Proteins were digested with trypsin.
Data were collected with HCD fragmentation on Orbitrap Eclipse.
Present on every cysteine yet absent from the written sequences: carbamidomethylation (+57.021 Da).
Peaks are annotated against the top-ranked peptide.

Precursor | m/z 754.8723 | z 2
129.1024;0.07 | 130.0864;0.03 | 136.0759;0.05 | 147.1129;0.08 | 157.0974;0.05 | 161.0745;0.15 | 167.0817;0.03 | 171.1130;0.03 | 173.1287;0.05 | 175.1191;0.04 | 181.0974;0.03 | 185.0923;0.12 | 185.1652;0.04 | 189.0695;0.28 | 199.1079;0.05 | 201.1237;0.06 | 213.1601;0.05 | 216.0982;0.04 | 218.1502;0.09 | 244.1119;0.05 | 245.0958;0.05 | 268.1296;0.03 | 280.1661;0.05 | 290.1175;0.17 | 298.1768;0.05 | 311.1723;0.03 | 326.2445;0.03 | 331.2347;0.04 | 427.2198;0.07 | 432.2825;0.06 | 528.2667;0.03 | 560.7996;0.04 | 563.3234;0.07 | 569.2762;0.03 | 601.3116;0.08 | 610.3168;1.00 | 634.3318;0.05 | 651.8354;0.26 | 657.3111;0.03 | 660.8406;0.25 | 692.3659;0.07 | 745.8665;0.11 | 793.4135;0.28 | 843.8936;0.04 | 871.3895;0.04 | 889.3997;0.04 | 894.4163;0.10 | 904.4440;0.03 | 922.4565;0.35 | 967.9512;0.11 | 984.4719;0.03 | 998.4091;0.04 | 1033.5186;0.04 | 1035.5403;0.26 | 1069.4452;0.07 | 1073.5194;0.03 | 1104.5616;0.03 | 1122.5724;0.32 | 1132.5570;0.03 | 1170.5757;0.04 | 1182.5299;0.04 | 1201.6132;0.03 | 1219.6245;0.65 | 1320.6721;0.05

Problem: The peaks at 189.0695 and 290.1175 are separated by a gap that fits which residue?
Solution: For a gap of 101.0480, the match is threonine (T), with residue mass 101.0477.

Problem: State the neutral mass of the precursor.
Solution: Neutral mass: 1507.730 Da; formula: (m/z − 1.00728) × 2.

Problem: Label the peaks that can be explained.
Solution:
| m/z | ion |
|---|---|
| 147.11 | y1 +K |
| 218.15 | y2 +A |
| 331.23 | y3 +L |
| 432.28 | y4 +T |
| 563.32 | y5 +M |
| 692.37 | y6 +E |
| 793.41 | y7 +T |
| 922.46 | y8 +E |
| 1035.54 | y9 +L |
| 1122.57 | y10 +S |
| 1219.62 | y11 +P |
| 610.32 | y11++ |
| 1320.67 | y12 +T |
| 660.84 | y12++ |
| 189.07 | b2 +GM |
| 290.12 | b3 +T |
| 129.10 | y1-H2O |
| 130.09 | y1-NH3 |
| 201.12 | y2-NH3 |
| 904.44 | y8-H2O |
| 1104.56 | y10-H2O |
| 1201.61 | y11-H2O |
| 601.31 | y11-H2O++ |
| 651.84 | y12-H2O++ |
| 569.28 | b6-H2O |
| 161.07 | a2 |
| 745.87 | p-H2O++ |
| 157.10 | internal PS-CO |
| 167.08 | internal PS-H2O |
| 171.11 | internal TP-CO |
| 181.10 | internal TP-H2O |
| 185.09 | internal PS |
| 199.11 | internal TP |
| 280.17 | internal PSL-H2O |
| 298.18 | internal PSL |
| 427.22 | internal PSLE |
| 528.27 | internal PSLET |
| 657.31 | internal PSLETE |

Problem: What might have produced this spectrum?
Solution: GMTPSLETEMTLAK
Estimated confidence: 99%